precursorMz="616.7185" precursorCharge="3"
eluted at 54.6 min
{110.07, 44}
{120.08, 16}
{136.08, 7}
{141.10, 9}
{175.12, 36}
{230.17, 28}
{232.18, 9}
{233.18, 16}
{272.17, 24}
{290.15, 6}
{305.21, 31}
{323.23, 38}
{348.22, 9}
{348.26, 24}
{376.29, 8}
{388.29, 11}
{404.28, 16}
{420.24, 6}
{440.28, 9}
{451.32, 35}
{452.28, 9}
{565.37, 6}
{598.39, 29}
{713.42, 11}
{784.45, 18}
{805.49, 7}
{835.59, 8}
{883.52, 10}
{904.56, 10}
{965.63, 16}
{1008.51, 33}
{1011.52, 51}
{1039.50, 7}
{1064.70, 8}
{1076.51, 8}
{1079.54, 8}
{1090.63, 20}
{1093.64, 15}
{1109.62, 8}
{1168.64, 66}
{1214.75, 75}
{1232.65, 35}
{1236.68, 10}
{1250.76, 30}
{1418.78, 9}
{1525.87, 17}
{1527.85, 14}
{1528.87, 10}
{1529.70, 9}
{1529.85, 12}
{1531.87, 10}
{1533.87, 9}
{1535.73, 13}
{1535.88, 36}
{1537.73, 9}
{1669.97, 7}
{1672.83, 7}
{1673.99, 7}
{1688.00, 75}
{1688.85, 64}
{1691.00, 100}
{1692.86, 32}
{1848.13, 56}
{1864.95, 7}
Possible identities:
* [+304.2071]-VK[+304.2071]EVADFK[+304.2071] [0.90]
Modified residues: a TMTpro tag on the N-terminus, a TMTpro tag on K2 and a TMTpro tag on K8 | Theoretical neutral mass: 1847.1338 Da | Share of listed intensity explained: 16% | Protein: Filamin-C (Flnc, D3ZHA0) | Taxon: Rattus norvegicus | Precursor neutral mass: 1847.134 Da
Marked peaks: 120.08 = immonium F; 305.21 = intact tag; 376.29 = a1; 404.28 = b1; 451.32 = y1; 598.39 = y2; 713.42 = y3; 784.45 = y4; 883.52 = y5; 965.63 = b3; 1064.70 = b4; 1250.76 = b6

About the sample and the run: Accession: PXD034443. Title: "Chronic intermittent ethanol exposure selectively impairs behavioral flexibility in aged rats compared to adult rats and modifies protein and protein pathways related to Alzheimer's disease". Derived from Rattus norvegicus. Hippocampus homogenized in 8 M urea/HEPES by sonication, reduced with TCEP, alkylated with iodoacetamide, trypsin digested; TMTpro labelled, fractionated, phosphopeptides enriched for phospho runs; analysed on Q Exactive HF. Conditions of this sample: material: hippocampus; time: aged (70 weeks old at start); tmt mix: ethanol gavage and water gavage rats; fraction: 10. Protease: trypsin. Which instrument? Q Exactive HF.